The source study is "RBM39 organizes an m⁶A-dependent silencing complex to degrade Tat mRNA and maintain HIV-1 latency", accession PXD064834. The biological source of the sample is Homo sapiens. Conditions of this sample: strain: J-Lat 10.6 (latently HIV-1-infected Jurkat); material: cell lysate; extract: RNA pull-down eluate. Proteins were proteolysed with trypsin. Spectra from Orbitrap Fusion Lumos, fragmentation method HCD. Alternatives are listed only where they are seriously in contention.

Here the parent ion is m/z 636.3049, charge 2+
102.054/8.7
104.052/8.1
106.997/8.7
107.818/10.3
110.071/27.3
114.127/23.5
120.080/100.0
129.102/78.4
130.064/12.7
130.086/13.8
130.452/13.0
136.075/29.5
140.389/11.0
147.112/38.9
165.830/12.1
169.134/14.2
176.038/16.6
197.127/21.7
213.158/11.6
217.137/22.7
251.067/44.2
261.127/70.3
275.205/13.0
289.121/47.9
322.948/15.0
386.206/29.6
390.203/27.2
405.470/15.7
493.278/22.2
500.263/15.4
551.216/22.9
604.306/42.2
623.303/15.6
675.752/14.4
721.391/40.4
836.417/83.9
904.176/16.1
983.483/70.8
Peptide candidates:
* (+27.99)-M(+15.99)IFDVESMKK (prob. 90%)
Molecular formula: C55H90N12O18S2
Calculated monoisotopic mass: 1270.5937 Da
Matched intensity: 62%
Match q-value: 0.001
From protein: Poly [ADP-ribose] polymerase 1 (PARP1, P09874)
Organism: Homo sapiens
Order taken from the database: V5-E6, S7-M8
Peak assignments:
mz,ion
102.054,immonium E
104.052,immonium M
120.080,immonium F
129.102,y1-H2O
130.086,y1-NH3
147.112,y1
176.038,b1
261.127,a2
275.205,y2
289.121,b2
493.278,y4
551.216,b4
604.306,y5-H2O
721.391,y6
836.417,y7
983.483,y8